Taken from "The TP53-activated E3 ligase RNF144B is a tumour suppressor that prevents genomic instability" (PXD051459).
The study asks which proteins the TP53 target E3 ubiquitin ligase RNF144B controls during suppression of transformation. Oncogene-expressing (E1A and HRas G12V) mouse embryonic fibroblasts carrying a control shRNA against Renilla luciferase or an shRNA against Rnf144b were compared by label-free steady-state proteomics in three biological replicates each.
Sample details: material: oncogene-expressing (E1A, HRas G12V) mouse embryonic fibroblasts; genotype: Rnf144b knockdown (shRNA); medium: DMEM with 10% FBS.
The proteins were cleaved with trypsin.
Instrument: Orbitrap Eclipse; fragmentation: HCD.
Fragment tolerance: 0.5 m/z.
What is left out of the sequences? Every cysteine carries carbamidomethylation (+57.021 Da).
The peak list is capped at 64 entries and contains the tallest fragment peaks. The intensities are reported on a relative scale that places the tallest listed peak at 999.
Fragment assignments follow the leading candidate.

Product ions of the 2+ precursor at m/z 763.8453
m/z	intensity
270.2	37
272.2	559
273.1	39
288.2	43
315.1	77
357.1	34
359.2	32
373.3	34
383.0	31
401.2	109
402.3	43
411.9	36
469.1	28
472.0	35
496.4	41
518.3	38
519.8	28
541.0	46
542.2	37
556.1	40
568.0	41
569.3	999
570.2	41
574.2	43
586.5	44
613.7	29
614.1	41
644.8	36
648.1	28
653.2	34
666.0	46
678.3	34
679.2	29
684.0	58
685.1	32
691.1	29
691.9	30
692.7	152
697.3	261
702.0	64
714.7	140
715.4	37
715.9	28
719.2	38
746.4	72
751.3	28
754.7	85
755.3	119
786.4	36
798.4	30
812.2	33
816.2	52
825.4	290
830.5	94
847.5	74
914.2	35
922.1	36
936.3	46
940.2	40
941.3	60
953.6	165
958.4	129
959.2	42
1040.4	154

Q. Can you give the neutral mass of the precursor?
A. Subtract 1.00728 from the m/z and multiply the result by 2: 1525.676 Da.

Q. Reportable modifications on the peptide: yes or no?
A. Modifications to report: none.

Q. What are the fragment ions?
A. 569.3 -> y5, 272.2 -> y2, 825.4 -> y7, 697.3 -> y6, 953.6 -> y8, 1040.4 -> y9, 692.7 -> y13 2+, 958.4 -> b10, 401.2 -> y3, 830.5 -> b9, 754.7 -> precursor-H2O 2+, 315.1 -> b4, 941.3 -> b10-NH3, 574.2 -> b7, 570.2 -> y5 isotope, 556.1 -> b7-H2O, 812.2 -> b9-H2O, 469.1 -> b6-H2O

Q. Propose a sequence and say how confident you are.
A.
* AAGDDGSQQQPAEPR, 0.99

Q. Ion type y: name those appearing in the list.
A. y2, y3, y5, y6, y7, y8, y9 and y13.

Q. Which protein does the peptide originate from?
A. Myelin expression factor 2 (Myef2, Q8C854), residues 10 to 24.